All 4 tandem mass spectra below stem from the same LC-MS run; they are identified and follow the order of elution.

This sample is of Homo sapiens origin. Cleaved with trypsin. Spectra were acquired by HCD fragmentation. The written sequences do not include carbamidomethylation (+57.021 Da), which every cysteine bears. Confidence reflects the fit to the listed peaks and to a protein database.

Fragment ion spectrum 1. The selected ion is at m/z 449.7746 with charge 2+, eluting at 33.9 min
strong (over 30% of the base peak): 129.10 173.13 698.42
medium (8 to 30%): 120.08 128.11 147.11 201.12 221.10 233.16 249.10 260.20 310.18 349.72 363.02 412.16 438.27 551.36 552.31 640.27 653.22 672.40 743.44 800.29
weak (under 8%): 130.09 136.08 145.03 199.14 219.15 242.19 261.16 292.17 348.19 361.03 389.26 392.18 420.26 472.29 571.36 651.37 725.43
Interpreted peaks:
147.11,y1 +K
310.18,y2 +Y
438.27,y3 +K
551.36,y4 +I
698.42,y5 +F
349.72,y5^2
201.12,b2 +SI
348.19,b3 +F
129.10,y1-H2O
130.09,y1-NH3
292.17,y2-H2O
420.26,y3-H2O
571.36,b5-H2O
173.13,a2
233.16,IF-CO internal
242.19,IK internal
261.16,IF internal
389.26,FIK internal
120.08,imm F
136.08,imm Y
Peptide call: SIFIKYK, probability 99%
Monoisotopic mass: 897.5324 Da | Cleavages seen: 5 of 6 | Protein: Proteasome assembly chaperone 2 (PSMG2, Q969U7)

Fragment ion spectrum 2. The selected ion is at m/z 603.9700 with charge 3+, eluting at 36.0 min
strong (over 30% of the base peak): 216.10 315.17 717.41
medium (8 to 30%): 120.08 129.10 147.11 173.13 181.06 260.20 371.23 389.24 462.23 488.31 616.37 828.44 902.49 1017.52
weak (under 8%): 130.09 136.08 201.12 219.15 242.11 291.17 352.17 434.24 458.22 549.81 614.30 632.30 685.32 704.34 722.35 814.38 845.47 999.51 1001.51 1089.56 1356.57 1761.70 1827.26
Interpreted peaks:
147.11,y1 +K
260.20,y2 +I
389.24,y3 +E
488.31,y4 +V
616.37,y5 +Q
717.41,y6 +T
845.47,y7 +Q
902.49,y8 +G
1017.52,y9 +D
216.10,b2 +SQ
315.17,b3 +V
462.23,b4 +F
129.10,y1-H2O
130.09,y1-NH3
371.23,y3-H2O
828.44,y7-NH3
999.51,y9-H2O
632.30,b6-H2O
434.24,a4
458.22,TQVE internal
120.08,imm F
Peptide call: SQVFSTAADGQTQVEIK picked at isotope +1, probability 90%
Monoisotopic mass: 1807.8952 Da | Cleavages seen: 12 of 16 | Protein: Stress-70 protein, mitochondrial (HSPA9, P38646)

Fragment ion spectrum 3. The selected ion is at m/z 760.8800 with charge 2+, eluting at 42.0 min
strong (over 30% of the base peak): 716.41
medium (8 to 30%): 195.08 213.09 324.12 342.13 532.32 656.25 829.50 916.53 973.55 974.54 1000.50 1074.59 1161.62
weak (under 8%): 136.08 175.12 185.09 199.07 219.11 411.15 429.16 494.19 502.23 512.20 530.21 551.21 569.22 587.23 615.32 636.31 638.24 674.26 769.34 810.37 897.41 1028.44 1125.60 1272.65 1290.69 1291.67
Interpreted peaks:
175.12,y1 +R
532.32,y4 +PFL
716.41,y6 +PS
829.50,y7 +L
916.53,y8 +S
973.55,y9 +G
1074.59,y10 +T
1161.62,y11 +S
1290.69,y12 +E
1272.65,y12-H2O
213.09,b2-H2O
342.13,b3-H2O
429.16,b4-H2O
530.21,b5-H2O
587.23,b6-H2O
674.26,b7-H2O
185.09,PS internal
Peptide call: (+42.01)-TSESTGSLPSPFLR, probability 90%
Monoisotopic mass: 1519.7518 Da | Cleavages seen: 9 of 13 | Protein: Proteasome assembly chaperone 1 (PSMG1, O95456)

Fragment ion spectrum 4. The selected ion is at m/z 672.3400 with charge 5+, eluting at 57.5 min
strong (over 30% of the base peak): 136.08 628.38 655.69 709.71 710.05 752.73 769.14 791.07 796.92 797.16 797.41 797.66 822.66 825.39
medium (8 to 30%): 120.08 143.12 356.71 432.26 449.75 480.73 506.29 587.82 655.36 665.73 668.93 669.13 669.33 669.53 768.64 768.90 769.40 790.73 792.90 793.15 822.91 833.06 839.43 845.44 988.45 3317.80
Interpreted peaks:
356.71,y6^2
449.75,y8^2 +GE
506.29,y9^2 +L
587.82,y10^2 +Y
655.36,y16^3
709.71,y17^3 +Y
752.73,y18^3 +E
790.73,y19^3 +N
825.39,b7
988.45,b8 +Y
668.93,precursor-NH3^5
120.08,imm F
136.08,imm Y
655.69,y16^3 M+1
669.13,precursor-NH3^5 M+1
669.33,precursor-NH3^5 M+2
669.53,precursor-NH3^5 M+3
710.05,y17^3 M+1
791.07,y19^3 M+1
Peptide call: ATYREGFYNEYMQRVFKYLGEQGVRPR, probability 90%
Monoisotopic mass: 3356.6513 Da | Cleavages seen: 9 of 26 | Protein: Phosphoethanolamine/phosphocholine phosphatase (PHOSPHO1, Q8TCT1)